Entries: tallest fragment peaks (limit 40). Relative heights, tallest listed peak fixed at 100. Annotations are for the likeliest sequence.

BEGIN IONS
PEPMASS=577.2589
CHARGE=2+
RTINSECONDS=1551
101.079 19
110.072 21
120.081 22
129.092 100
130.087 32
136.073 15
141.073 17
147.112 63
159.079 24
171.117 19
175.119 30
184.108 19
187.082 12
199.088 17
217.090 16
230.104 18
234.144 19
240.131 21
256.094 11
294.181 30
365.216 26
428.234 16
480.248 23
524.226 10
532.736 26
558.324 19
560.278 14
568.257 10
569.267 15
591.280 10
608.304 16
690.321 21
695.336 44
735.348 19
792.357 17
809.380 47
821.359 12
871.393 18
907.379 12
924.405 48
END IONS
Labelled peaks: y(1)+ +K = 147.112; y(2)+ +F = 294.181; y(3)+ +A = 365.216; y(4)+ +D = 480.248; y(5)+ +Q = 608.304; y(6)+ +S = 695.336; y(7)+ +N = 809.380; y(8)+ +D = 924.405; y(1)-NH3+ = 130.087; y(5)-NH3+ = 591.280; y(7)-NH3+ = 792.357; y(8)-NH3+ = 907.379; y(10)-H2O++ = 532.736; precursor-H2O++ = 568.257; immonium F = 120.081
Best match: AGTDNSQDAFK
Reliability: 0.99
Chemical formula: C47H72N14O20
Bond coverage: 8 of 10
Taxon: Gallus gallus
Order taken from the database: A1-T3

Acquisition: The material is from Gallus gallus. The sample: strain: specific-pathogen-free White Leghorn; material: spleen; time: 4 days post-infection. Proteins were digested with trypsin. MS/MS acquired on Q Exactive.